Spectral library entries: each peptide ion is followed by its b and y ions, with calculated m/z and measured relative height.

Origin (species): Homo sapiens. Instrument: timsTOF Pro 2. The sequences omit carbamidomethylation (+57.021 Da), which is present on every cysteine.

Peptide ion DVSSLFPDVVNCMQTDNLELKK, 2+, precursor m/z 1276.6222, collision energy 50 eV
502.251[3501] "b5"
649.319[3333] "b6"
744.461[7832] "y6"
861.399[1833] "b8"
1493.709[10000] "y12"

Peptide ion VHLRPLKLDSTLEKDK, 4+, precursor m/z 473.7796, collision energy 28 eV
237.135[4285] "b2"
262.140[884] "y2"
302.190[10000] "b5^2"
316.684[5034] "y5^2"
350.219[2041] "b3"
390.235[4626] "y3"
422.779[4014] "b7^2"
479.321[1361] "b8^2"
506.320[2313] "b4"
519.277[7349] "y4"
588.827[2517] "y10^2"
630.875[681] "b11^2"
632.361[2654] "y5"
693.896[1700] "y12^2"
716.457[748] "b6"
733.409[4353] "y6"
820.441[3945] "y7"
828.488[4421] "y14^2"
844.552[2654] "b7"
935.468[1632] "y8"

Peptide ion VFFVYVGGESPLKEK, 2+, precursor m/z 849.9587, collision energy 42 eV
247.144[2087] "b2"
276.155[2435] "y2"
394.213[10000] "b3"
404.250[2261] "y3"
493.281[2695] "b4"
614.387[3303] "y5"
656.344[6436] "b5"
701.419[3826] "y6"
755.413[1826] "b6"
830.462[5220] "y7"
887.483[3652] "y8"
944.505[5220] "y9"
998.498[1826] "b9"
1043.573[5132] "y10"
1206.636[4871] "y11"
1305.705[870] "y12"
1452.773[2435] "y13"

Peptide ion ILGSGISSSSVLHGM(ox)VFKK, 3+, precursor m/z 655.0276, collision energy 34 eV
275.208[4666] "y2"
422.276[3833] "y3"
711.874[1833] "y13^2"
725.401[4666] "y6"
796.927[9668] "y15^2"
840.443[4167] "y16^2"
868.954[10000] "y17^2"
925.496[3833] "y18^2"
1161.645[6665] "y10"
1335.709[2167] "y12"

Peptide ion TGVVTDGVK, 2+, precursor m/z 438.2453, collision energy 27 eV
303.203[10000] "y3"
357.213[2791] "b4"
418.230[7793] "y4"
519.277[7095] "y5"
618.346[4651] "y6"
717.414[2673] "y7"
774.436[8257] "y8"

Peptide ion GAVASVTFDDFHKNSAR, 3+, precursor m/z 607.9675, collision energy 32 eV
228.134[4194] "b3"
333.188[3306] "y3"
430.230[968] "y7^2"
447.231[3792] "y4"
487.744[4597] "y8^2"
545.257[6855] "y9^2"
575.326[6772] "y5"
618.791[5483] "y10^2"
669.315[10000] "y11^2"
712.385[2017] "y6"
718.849[2742] "y12^2"
762.365[8145] "y13^2"
788.873[3306] "b15^2"
797.884[806] "y14^2"
859.453[1693] "y7"
974.480[968] "y8"
1089.507[4114] "y9"
1236.576[887] "y10"
1337.623[1936] "y11"

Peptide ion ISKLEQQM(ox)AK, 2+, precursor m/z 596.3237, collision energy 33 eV
329.218[1294] "b3"
365.185[3176] "y3"
442.302[2825] "b4"
493.244[10000] "y4"
571.345[7764] "b5"
621.302[5649] "y5"
750.345[1412] "y6"
863.429[9292] "y7"
991.524[2825] "y8"
1078.556[1412] "y9"

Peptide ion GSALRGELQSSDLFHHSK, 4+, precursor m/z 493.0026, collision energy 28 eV
371.204[3706] "y3"
392.719[1897] "b8^2"
442.225[10000] "y7^2"
485.741[4138] "y8^2"
500.265[3188] "b10^2"
508.263[2328] "y4"
529.257[3362] "y9^2"
655.331[2241] "y5"
671.347[2069] "b7"
768.415[2500] "y6"
784.431[3188] "b8"
883.442[5259] "y7"
970.474[4482] "y8"
1057.506[2069] "y9"

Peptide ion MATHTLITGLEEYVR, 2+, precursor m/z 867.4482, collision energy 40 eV
274.187[3845] "y2"
437.251[6704] "y3"
441.191[8022] "b4"
542.239[5713] "b5"
566.293[1208] "y4"
655.323[7144] "b6"
695.336[7363] "y5"
768.407[5493] "b7"
808.420[1208] "y6"
865.441[2637] "y7"
869.455[6045] "b8"
926.476[5605] "b9"
966.489[5054] "y8"
1039.560[1208] "b10"
1079.573[2307] "y9"
1168.603[5273] "b11"
1192.657[10000] "y10"
1293.705[6924] "y11"
1297.646[2856] "b12"
1430.764[2307] "y12"
1460.709[1099] "b13"
1559.777[3186] "b14"

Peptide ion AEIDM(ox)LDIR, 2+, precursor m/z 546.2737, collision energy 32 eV
288.203[3201] "y2"
403.230[1466] "y3"
516.314[10000] "y4"
663.349[5068] "y5"
778.376[7202] "y6"
891.460[1333] "y7"